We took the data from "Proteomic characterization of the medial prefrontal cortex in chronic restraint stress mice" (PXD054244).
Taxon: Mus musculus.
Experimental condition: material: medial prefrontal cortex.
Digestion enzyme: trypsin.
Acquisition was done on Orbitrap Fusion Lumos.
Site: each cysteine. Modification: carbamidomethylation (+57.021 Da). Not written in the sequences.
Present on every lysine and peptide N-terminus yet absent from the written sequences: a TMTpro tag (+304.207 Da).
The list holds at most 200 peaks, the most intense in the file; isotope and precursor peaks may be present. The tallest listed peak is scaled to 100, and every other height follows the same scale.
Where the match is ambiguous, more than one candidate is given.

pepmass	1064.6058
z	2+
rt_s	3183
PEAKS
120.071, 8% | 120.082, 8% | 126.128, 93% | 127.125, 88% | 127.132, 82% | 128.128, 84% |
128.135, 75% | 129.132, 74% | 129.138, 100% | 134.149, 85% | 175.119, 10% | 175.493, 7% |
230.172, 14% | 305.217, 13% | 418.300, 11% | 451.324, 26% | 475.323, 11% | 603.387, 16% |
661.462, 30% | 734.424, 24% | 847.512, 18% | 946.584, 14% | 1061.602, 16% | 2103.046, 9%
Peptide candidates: {"LGQMIVDYENPLK": "very strong, 99%"}
Molecular formula: C84[13C]14H160N18[15N]4O27S; Theoretical neutral mass: 2127.1895 Da; Precursor error: +3.5 ppm; Explained intensity: 94%; Bond coverage: 9 of 12; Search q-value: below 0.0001; From protein: Nck-associated protein 1 (Nckap1, P28660); Order not fixed by the main ion series: Y8-N10, P11-L12
Peak identities:
* 451.324 = y1
* 661.462 = y3
* 418.300 = b1
* 475.323 = b2
* 603.387 = b3
* 734.424 = b4
* 847.512 = b5
* 946.584 = b6
* 1061.602 = b7
* 305.217 = whole tag
* 126.128 = reporter
* 127.125 = reporter
* 127.132 = reporter
* 128.128 = reporter
* 128.135 = reporter
* 129.132 = reporter
* 129.138 = reporter
* 134.149 = reporter